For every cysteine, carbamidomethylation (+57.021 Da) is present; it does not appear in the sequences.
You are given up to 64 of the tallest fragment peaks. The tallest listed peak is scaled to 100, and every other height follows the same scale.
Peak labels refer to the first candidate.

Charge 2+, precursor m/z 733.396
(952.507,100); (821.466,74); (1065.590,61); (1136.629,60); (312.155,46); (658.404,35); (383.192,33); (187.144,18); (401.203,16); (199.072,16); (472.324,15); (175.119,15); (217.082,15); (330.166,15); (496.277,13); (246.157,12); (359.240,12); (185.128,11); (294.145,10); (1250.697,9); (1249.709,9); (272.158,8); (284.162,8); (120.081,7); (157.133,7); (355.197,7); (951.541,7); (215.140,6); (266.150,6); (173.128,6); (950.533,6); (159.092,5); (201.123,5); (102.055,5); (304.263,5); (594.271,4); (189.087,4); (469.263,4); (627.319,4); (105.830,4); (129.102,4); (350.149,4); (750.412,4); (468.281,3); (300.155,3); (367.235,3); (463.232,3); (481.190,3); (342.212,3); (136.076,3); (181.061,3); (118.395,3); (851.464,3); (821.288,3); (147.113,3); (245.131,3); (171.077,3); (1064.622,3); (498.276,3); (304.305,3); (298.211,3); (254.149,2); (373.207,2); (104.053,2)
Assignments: 952.507 (y7) | 821.466 (y6) | 1065.590 (y8) | 1136.629 (y9) | 312.155 (b3-H2O) | 658.404 (y5) | 383.192 (b4-H2O) | 401.203 (b4) | 199.072 (b2-H2O) | 472.324 (y4) | 175.119 (y1) | 217.082 (b2) | 330.166 (b3) | 496.277 (b5-H2O) | 246.157 (y2) | 359.240 (y3) | 185.128 (internal IA) | 1249.709 (y10) | 272.158 (internal SIA) | 157.133 (internal IA-CO) | 173.128 (internal SI-CO) | 159.092 (W immonium) | 201.123 (internal SI) | 102.055 (a1) | 594.271 (internal LMYW) | 189.087 (a2) | 627.319 (b6-H2O) | 350.149 (internal YW) | 463.232 (internal YWL) | 481.190 (internal MYW) | 342.212 (y3-NH3) | 136.076 (Y immonium) | 245.131 (internal LM) | 298.211 (internal IAL) | 254.149 (internal SIA-H2O) | 373.207 (a4) | 104.053 (M immonium)
Call: ESIALMYWLLAR
ID confidence: near certain
Modified residues: none
Chemical formula: C69H108N16O17S
Calculated monoisotopic mass: 1464.7799 Da
Bonds covered: 10 of 11
Protein's organism: Toxoplasma gondii
Observed mass: 1464.777 Da

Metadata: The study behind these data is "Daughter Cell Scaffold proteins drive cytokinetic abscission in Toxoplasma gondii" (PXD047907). Sampled organism(s): Toxoplasma gondii GT1. The study characterises Daughter Cell Scaffold proteins (DCS1, DCS2, PP2A-B2/DCS3) needed for cytokinetic abscission in Toxoplasma gondii tachyzoites. HA-tagged auxin-degradable strains and the parental Tir1 strain were used in anti-HA co-immunoprecipitations, with input and bound fractions analysed by mass spectrometry to find interacting partners. The enzyme used for digestion was trypsin. Instrument: Q Exactive.